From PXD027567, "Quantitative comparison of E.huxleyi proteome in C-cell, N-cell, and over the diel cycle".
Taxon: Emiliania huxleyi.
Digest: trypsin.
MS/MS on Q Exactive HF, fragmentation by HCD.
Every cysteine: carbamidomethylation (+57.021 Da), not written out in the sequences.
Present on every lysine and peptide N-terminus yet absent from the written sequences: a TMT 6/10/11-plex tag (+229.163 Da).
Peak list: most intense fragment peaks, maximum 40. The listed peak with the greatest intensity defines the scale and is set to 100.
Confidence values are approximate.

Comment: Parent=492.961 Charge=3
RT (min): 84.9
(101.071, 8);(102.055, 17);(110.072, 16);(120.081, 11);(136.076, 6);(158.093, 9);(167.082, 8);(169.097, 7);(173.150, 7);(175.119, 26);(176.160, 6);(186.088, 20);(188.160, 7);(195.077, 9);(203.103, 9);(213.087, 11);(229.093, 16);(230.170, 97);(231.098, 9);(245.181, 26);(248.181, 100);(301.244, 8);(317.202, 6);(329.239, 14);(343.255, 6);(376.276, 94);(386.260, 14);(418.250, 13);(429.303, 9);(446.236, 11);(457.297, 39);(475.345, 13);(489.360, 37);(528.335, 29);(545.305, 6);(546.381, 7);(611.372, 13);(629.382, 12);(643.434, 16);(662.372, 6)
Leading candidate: VGAATETELK, probability 99%
PTMs: only the fixed ones
Elemental formula: C59[13C]8H115N13[15N]2O21
Calculated mass: 1475.8601 Da
Backbone bonds with an ion: 7 of 9
Measured neutral mass: 1475.861 Da
Fragment ions: intact tag = 230.170, y1+ = 376.276, b3+ = 457.297, y2+ = 489.360, b4+ = 528.335, y2++ = 245.181, Imm-E = 102.055, b1+ = 329.239, b2+ = 386.260, b5-H2O+ = 611.372, b5+ = 629.382, a3+ = 429.303, a1+ = 301.244